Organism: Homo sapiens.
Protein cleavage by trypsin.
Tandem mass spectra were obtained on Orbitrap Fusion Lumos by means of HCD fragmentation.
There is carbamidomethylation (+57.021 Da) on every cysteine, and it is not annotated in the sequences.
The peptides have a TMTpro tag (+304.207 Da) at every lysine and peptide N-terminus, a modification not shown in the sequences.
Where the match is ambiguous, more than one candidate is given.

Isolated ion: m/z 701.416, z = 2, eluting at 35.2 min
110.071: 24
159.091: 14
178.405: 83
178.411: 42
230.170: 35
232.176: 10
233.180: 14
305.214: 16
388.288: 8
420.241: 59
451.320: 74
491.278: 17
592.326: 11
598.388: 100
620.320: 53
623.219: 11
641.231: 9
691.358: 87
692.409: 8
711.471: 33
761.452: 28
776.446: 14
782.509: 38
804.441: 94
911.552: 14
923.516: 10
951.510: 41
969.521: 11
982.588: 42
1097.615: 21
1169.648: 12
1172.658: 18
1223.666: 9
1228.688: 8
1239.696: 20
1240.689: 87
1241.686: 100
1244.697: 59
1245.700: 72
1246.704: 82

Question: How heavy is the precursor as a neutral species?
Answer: 1400.817 Da, which is the difference m/z − 1.00728 multiplied by 2.

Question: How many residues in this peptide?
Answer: 7 amino acid residues.

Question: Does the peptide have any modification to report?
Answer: No.

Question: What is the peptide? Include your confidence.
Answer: DAEALFK
Reliability: 99%

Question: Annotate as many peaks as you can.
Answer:
451.320  y1
598.388  y2
711.471  y3
782.509  y4
911.552  y5
982.588  y6
420.241  b1
491.278  b2
620.320  b3
691.358  b4
804.441  b5
951.510  b6
592.326  a3
776.446  a5
923.516  a6
692.409  precursor-H2O(2+)
305.214  intact tag

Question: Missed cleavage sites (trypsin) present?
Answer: No, none.

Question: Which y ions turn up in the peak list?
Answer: y1, y2, y3, y4, y5 and y6.

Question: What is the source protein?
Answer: Caspase-7 (CASP7, P55210), residues 93 to 99.